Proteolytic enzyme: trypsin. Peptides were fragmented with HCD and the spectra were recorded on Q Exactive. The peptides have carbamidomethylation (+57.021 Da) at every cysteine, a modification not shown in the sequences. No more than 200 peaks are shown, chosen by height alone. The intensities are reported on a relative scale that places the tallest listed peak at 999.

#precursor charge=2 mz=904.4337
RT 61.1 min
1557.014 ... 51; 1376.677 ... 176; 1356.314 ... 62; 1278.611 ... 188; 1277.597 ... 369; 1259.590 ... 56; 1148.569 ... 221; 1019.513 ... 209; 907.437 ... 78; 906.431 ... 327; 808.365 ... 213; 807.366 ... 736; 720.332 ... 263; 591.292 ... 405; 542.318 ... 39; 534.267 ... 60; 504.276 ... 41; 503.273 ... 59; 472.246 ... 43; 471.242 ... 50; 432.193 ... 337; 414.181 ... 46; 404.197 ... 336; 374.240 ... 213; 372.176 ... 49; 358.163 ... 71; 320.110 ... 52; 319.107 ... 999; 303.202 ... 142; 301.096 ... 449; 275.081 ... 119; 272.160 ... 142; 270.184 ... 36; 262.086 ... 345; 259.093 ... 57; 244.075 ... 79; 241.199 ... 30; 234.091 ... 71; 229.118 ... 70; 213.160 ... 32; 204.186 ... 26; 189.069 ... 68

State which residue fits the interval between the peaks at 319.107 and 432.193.
Taking the difference yields 113.086, in agreement with leucine or isoleucine (L/I), residue mass 113.084.

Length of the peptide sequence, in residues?
17 amino acid residues.

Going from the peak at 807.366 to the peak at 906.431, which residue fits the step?
Subtraction gives 99.065, which matches the residue mass of valine (V) (99.068).

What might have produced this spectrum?
#1 CTGLVEELVSEGCAGVK (prob. 99%)

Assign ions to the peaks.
{"303.202": "y3 +GVK", "374.240": "y4 +A", "534.267": "y5 +C", "591.292": "y6 +G", "720.332": "y7 +E", "807.366": "y8 +S", "906.431": "y9 +V", "1019.513": "y10 +L", "1148.569": "y11 +E", "1277.597": "y12 +E", "1376.677": "y13 +V", "262.086": "b2 +CT", "319.107": "b3 +G", "432.193": "b4 +L", "1259.590": "y12-18", "244.075": "b2-18", "301.096": "b3-18", "414.181": "b4-18", "234.091": "a2", "404.197": "a4", "213.160": "int. LV", "229.118": "int. VE", "259.093": "int. EE", "270.184": "int. GLV", "272.160": "int. TGL", "358.163": "int. VEE", "372.176": "int. EEL", "471.242": "int. LVEE", "320.110": "b3 M+1", "808.365": "y8 M+1", "907.437": "y9 M+1", "1278.611": "y12 M+1"}

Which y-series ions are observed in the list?
y3, y4, y5, y6, y7, y8, y9, y10, y11, y12 and y13.